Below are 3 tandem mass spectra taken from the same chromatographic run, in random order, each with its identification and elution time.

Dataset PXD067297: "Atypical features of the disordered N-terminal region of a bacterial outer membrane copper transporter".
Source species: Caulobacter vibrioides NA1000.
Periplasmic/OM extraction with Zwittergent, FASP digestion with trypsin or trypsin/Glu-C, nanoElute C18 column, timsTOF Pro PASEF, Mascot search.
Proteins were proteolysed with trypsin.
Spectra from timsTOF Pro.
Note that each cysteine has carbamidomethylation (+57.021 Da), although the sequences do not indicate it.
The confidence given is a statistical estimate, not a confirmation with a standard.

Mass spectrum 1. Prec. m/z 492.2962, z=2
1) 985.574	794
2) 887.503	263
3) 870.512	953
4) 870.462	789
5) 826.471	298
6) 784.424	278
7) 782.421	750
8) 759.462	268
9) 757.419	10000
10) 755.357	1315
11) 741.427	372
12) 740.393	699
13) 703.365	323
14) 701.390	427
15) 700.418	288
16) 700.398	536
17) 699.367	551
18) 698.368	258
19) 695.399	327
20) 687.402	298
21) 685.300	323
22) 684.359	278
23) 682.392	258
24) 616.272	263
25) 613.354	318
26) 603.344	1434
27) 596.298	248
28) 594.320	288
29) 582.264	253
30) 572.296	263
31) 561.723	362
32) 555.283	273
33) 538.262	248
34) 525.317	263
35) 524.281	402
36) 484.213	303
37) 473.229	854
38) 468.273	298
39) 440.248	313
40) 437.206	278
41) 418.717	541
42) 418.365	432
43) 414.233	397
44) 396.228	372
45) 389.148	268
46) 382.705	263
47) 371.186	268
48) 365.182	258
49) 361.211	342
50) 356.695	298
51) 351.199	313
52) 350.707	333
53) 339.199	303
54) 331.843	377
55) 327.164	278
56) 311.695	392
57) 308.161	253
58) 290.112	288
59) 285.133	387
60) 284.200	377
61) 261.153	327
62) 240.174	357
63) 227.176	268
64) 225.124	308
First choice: LIGPLQTNK, 98%
Fragment assignments: [(227.176, "b2"), (261.153, "y2"), (284.200, "b3"), (350.707, "y6++"), (440.248, "PLQT internal"), (473.229, "y4-NH3"), (603.344, "y5"), (682.392, "y6-H2O"), (700.398, "y6"), (740.393, "y7-NH3"), (757.419, "y7"), (870.512, "y8")]
Eluted at 26.7 min

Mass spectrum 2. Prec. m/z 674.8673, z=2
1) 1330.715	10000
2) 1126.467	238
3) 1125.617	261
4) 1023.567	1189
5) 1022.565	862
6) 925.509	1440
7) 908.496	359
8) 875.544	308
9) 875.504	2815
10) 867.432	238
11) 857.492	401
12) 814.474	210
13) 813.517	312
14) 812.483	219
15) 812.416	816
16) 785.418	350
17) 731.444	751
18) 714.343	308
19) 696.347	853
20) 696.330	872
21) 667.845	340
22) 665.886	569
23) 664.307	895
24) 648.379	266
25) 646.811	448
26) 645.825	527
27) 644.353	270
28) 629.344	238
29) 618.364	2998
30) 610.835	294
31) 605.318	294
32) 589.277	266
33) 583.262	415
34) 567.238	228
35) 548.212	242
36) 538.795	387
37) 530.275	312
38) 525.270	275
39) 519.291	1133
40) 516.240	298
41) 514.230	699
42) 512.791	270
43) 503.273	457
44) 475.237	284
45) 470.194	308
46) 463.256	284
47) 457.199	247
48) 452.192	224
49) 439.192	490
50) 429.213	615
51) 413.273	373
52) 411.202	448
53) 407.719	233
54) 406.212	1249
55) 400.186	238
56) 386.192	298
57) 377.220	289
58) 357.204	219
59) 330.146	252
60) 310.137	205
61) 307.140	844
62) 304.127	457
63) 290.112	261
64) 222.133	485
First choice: QPTFGSLVLVCK, 99%
Fragment assignments: [(290.112, "y2-NH3"), (307.140, "y2"), (310.137, "b3-NH3"), (406.212, "y3"), (413.273, "SLVL internal"), (457.199, "b4-NH3"), (503.273, "y9-NH3++"), (514.230, "b5-NH3"), (519.291, "y4"), (610.835, "y11++"), (618.364, "y5"), (714.343, "b7-NH3"), (731.444, "y6"), (812.416, "b8-H2O"), (857.492, "y8-H2O"), (875.504, "y8"), (925.509, "b9-H2O"), (1022.565, "y9")]
Eluted at 43.0 min

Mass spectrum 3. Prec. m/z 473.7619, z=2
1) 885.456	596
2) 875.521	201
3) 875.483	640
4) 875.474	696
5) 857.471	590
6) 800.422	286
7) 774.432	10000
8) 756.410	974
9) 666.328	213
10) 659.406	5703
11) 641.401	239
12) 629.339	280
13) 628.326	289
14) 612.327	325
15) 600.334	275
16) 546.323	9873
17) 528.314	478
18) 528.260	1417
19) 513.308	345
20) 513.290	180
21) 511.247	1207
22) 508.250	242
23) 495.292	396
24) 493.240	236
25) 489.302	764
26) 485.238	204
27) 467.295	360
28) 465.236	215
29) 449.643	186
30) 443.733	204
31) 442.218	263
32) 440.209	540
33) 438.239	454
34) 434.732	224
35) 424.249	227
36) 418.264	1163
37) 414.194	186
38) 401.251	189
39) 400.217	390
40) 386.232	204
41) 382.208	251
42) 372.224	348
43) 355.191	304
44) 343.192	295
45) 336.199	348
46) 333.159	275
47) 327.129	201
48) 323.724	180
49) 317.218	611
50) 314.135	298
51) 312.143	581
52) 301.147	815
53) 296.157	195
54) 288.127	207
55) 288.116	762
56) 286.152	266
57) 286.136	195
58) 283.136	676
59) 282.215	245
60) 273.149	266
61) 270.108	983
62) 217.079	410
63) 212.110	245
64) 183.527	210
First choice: ATDLGATAVK, 99%
Fragment assignments: [(217.079, "TD internal"), (270.108, "b3-H2O"), (286.136, "DLG internal"), (288.116, "b3"), (317.218, "y3"), (418.264, "y4"), (438.239, "y9++"), (440.209, "b5-H2O"), (489.302, "y5"), (511.247, "b6-H2O"), (528.314, "y6-H2O"), (546.323, "y6"), (641.401, "y7-H2O"), (659.406, "y7"), (774.432, "y8"), (857.471, "y9-H2O"), (875.483, "y9")]
Eluted at 19.6 min